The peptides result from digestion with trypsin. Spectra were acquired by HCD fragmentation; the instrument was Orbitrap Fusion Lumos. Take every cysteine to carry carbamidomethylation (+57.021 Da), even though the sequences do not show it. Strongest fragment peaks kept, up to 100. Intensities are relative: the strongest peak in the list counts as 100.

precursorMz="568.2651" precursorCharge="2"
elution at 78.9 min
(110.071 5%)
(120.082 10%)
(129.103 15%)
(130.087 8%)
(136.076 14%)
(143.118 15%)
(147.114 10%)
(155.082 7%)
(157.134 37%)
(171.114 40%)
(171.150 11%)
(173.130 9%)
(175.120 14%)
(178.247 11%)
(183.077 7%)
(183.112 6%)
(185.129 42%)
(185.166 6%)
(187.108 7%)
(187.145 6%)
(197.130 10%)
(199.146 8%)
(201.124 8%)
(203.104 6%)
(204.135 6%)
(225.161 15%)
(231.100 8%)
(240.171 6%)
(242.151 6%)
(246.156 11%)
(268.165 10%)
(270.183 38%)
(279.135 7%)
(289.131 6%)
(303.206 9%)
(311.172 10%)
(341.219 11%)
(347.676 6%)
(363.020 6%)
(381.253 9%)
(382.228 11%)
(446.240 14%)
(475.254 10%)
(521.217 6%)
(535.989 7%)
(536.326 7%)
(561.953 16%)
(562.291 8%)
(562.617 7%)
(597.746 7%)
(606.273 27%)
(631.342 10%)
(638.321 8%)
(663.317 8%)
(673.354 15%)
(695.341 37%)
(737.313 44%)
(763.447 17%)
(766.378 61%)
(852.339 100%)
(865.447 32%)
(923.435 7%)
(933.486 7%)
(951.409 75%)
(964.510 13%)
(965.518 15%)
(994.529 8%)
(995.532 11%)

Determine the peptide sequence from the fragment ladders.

The precursor m/z of 568.2651 at charge 2+ translates to a neutral mass of 1134.516 Da.

y series from the C-terminal end, starting value H2O + H+ (19.018):
y1 175.120: +156.102 = R
y2 246.156: +71.036 = A
y4 446.240: +200.084 = a mass that would fit A + E
y5 606.273: +160.033 = C(+57.02)
y6 737.313: +131.040 = M
y7 852.339: +115.026 = D
y8 951.409: +99.070 = V
MH+ - last y ion: 184.11 = a mass that would fit A + L/I

Together the steps give [184.11]VDMC[200.084]AR, with each open stretch written as its mass.

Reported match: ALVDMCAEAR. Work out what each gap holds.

AL weighs 184.121, for the gap of 184.11.
AE weighs 200.080, for the gap of 200.084.
Calculated mass 1134.516 Da; observed 1134.516 Da.

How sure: firm, 99%
Peak annotations: 157.134 a2; 175.120 y1; 185.129 b2; 246.156 y2; 446.240 y4; 606.273 y5; 737.313 y6; 852.339 y7; 951.409 y8